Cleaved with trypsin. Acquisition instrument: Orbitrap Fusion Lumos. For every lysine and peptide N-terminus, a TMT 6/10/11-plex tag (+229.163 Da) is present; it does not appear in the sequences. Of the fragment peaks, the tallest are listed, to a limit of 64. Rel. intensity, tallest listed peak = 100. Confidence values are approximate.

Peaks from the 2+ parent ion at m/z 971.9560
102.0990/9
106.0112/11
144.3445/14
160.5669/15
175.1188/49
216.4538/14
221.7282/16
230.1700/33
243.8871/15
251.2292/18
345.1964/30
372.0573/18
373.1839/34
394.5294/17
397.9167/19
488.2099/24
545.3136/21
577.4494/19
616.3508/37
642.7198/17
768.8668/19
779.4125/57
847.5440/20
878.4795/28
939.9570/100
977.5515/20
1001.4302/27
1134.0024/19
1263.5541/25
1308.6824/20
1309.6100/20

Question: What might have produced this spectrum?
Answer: DLSAYVVNNADDM(ox)DR
Certainty: confident

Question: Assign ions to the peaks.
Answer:
* 175.1188 = y1
* 345.1964 = b1
* 545.3136 = b3
* 616.3508 = b4
* 779.4125 = b5
* 878.4795 = b6
* 977.5515 = b7
* 373.1839 = y3-CH4SO
* 488.2099 = y4-CH4SO
* 1001.4302 = y9-CH4SO
* 1263.5541 = y11-CH4SO
* 939.9570 = prec-CH4SO++
* 230.1700 = intact tag

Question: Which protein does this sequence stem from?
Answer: Kinesin-like protein (KIF3A, A0A8C0QA29), residues 183 to 197.

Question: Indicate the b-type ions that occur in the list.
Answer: b1, b3, b4, b5, b6 and b7.

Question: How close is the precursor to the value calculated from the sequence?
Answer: The theoretical value, m/z 971.9543, yields a relative error of +1.7 ppm.

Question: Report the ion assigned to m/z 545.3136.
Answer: m/z 545.3136: b3, the first 3 residues (DLS), charge 1+.